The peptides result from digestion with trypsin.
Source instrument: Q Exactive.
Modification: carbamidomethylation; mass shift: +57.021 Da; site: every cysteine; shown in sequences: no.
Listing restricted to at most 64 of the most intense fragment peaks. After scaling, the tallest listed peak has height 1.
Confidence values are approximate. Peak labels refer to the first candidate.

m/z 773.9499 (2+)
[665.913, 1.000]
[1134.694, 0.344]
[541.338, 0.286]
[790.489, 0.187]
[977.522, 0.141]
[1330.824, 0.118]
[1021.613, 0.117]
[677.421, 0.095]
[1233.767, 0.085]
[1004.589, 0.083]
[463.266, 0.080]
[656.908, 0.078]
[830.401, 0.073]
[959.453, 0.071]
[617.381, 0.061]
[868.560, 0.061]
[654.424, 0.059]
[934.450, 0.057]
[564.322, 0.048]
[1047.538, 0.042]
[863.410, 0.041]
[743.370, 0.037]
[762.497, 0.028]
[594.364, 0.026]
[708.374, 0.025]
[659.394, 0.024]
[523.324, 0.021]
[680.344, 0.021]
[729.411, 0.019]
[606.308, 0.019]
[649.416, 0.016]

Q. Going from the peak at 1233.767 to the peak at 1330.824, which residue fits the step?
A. Gap of 97.057 observed, consistent with residue mass 97.053 for proline (P).

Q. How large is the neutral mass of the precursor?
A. The m/z less the proton mass (1.00728), all multiplied by 2, is 1545.885 Da.

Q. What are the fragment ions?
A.
  541.338 y5+
  654.424 y6+ +L
  868.560 y8+ +TL
  1021.613 y9+ +H(+15.99)
  1134.694 y10+ +I
  1233.767 y11+ +V
  617.381 y11++
  1330.824 y12+ +P
  665.913 y12++
  523.324 y5-H2O+
  1004.589 y9-NH3+
  656.908 y12-H2O++
  564.322 internal PVIH(+15.99)T

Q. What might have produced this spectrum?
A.
#1 SEPVIH(+15.99)TLLPLSPK | 90%

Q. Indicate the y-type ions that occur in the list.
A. y5, y6, y8, y9, y10, y11 and y12.

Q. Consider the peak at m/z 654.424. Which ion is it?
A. The identity of the m/z 654.424 peak is y6+: the last 6 residues (LPLSPK), charge 1+.